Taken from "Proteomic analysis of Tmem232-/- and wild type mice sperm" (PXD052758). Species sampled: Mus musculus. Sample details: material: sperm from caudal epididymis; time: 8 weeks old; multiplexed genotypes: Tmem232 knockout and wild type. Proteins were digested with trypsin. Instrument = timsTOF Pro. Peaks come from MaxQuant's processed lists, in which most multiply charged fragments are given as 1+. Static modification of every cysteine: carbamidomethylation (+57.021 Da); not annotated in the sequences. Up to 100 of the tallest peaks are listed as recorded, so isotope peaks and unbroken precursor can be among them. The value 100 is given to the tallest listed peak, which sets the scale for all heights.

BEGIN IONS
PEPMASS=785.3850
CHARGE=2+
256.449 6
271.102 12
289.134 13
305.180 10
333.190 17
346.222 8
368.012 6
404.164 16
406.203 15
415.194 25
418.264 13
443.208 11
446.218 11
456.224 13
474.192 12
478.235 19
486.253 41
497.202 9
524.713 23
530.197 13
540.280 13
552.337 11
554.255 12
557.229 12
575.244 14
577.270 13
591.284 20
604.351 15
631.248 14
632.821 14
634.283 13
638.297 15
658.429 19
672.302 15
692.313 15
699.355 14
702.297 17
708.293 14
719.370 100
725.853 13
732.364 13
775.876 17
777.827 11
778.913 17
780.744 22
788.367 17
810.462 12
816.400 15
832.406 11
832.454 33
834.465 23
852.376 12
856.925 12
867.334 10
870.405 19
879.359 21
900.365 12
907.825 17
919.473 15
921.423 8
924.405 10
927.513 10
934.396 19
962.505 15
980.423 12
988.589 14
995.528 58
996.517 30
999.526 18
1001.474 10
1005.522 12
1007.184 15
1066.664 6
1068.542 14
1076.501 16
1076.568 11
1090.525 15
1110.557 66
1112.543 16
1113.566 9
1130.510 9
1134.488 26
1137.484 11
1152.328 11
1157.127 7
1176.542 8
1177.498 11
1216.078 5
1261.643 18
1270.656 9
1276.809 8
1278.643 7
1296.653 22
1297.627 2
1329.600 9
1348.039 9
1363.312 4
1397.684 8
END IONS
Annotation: 305.18 y3+ +ASK, 418.26 y4+ +I, 604.35 y5+ +W, 719.37 y6+ +D, 832.45 y7+ +L, 995.53 y8+ +Y, 1110.56 y9+ +D, 1397.68 y11+ +TW, 575.24 b5+, 725.85 y12-H2O++, 557.23 b5-H2O+, 1134.49 b9-H2O+, 415.19 LDW internal
First choice: TATWDYLDWIASK (near certain, 99%)
Formula: C74H104N16O22
Calculated monoisotopic mass: 1568.7511 Da
Precursor mass error: +2.8 ppm
Intensity explained: 26%
Cleavages seen: 8 of 12
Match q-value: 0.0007
Source protein: Acrosin (Acr, P23578)
Precursor neutral mass: 1568.755 Da
Stretches of unproven order: T1-A2, T3-W4, A11-K13